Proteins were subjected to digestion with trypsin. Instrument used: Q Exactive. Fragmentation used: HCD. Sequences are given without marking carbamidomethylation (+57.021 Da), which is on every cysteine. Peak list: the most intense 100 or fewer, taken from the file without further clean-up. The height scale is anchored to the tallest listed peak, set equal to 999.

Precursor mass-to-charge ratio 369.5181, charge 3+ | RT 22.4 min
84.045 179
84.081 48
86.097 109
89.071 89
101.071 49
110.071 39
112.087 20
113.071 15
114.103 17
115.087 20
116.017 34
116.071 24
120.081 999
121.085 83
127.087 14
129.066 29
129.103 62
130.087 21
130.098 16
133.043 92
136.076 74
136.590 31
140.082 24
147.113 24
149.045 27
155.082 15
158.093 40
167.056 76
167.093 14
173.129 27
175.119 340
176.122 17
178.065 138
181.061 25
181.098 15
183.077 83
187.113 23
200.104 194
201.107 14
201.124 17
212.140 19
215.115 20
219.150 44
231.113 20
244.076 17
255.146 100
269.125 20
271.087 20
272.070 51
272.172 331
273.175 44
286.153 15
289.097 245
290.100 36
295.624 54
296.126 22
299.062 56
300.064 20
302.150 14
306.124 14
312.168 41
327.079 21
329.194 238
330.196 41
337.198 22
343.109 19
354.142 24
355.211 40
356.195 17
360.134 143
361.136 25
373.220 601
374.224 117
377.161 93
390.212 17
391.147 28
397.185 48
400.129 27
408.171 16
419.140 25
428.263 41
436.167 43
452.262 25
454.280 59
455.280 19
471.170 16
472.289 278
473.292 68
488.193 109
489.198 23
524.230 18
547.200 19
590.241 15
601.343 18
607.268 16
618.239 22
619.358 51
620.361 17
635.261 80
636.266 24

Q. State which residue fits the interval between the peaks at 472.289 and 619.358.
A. Observed 147.069, residue mass 147.068, matched to phenylalanine (F).

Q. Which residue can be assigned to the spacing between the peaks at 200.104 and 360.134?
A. The separation is 160.030, consistent with cysteine (C) with carbamidomethylation at residue mass 160.031.

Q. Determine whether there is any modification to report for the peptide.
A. No modifications to list.

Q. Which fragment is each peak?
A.
immonium Q-NH3 84.045
immonium Q 101.071
immonium R-NH3 112.087
immonium F 120.081
immonium F 13C 121.085
immonium C(cam) 133.043
y2(2+) 136.590
y1-NH3 158.093
internal VT-CO 173.129
y1 175.119
y1 13C 176.122
b2-NH3 183.077
y3(2+) 187.113
b2 200.104
b2 13C 201.107
internal VT 201.124
y2-NH3 255.146
y2 272.172
y2 13C 273.175
internal QC 289.097
internal QC 13C 290.100
b3-NH3 343.109
y3-H2O 355.211
y3-NH3 356.195
b3 360.134
b3 13C 361.136
y3 373.220
y3 13C 374.224
internal CQF 436.167
y4-H2O 454.280
y4-H2O 13C 455.280
b4-NH3 471.170
y4 472.289
y4 13C 473.292
b4 488.193
b4 13C 489.198
y5-H2O 601.343
a5 607.268
b5-NH3 618.239
y5 619.358
y5 13C 620.361
b5 635.261
b5 13C 636.266

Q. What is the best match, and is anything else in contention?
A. AQCQFVTPR
How sure: high

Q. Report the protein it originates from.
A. Peroxidase 22 (PER22, P24102, Arabidopsis thaliana), residues 204 to 212 (other genes whose proteins hold it: 4).